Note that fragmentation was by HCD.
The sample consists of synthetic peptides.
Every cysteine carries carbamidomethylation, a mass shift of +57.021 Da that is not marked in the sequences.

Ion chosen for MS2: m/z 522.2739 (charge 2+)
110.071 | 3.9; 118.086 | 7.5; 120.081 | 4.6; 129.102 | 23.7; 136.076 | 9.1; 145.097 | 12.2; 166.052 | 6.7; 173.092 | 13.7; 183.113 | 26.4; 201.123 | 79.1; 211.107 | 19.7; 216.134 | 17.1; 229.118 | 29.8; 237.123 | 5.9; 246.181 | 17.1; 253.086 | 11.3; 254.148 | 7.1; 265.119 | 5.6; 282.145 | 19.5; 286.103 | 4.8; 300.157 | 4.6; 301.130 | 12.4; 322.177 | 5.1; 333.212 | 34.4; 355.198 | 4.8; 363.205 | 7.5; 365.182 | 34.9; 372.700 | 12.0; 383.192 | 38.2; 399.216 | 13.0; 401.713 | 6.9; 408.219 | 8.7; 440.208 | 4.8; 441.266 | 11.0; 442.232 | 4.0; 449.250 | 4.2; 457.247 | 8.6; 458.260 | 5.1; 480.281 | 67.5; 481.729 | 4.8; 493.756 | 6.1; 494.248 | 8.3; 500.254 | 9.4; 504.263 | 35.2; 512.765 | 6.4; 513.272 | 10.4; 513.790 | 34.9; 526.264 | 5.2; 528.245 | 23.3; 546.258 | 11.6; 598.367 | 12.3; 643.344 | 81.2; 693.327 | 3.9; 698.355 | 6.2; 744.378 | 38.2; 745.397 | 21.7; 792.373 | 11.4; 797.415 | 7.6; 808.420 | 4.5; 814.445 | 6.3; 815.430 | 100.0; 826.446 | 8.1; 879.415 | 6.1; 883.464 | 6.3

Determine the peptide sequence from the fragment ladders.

The precursor m/z of 522.2739 at charge 2+ translates to a neutral mass of 1042.533 Da.

Reading the y ions from the C-terminus, with water plus a proton (19.018) as the start:
y1 118.086: +99.068 = V
y2 246.181: +128.095 = K
y3 333.212: +87.031 = S
y4 480.281: +147.069 = F
y5 643.344: +163.063 = Y
y7 815.430: +172.086 = perhaps A + T (order unknown)
Spacing between the final y ion and MH+: 228.11 = perhaps D + L/I, or E + V, or M + P (order unknown)

Beginning at a proton (1.007), read the b ions from the N-terminus:
b2 229.118: +228.111 = perhaps D + L/I, or E + V, or M + P (order unknown)
b3 300.157: +71.039 = A

Across the two ladders, b 300.157 to the complement of y 643.344: 101.05 = T

Sequence with mass gaps: [228.111]ATYFSKV.

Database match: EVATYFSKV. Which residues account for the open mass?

- EV: calculated 228.111, observed 228.111
The peptide's calculated mass is 1042.534 Da.

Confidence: confident, 99%
What each peak is:
* 118.09 = y1
* 120.08 = imm F
* 136.08 = imm Y
* 145.10 = internal-AT-CO
* 173.09 = internal-AT
* 201.12 = a2
* 211.11 = b2-H2O
* 216.13 = internal-SK
* 229.12 = b2
* 237.12 = internal-TY-CO
* 246.18 = y2
* 265.12 = internal-TY
* 282.15 = b3-H2O
* 300.16 = b3
* 322.18 = y5++
* 333.21 = y3
* 363.21 = internal-FSK
* 372.70 = y6++
* 383.19 = b4-H2O
* 399.22 = y7-H2O++
* 408.22 = y7++
* 480.28 = y4
* 513.27 = p-H2O++
* 526.26 = internal-YFSK
* 546.26 = b5-H2O
* 643.34 = y5
* 693.33 = b6-H2O
* 797.42 = y7-H2O
* 815.43 = y7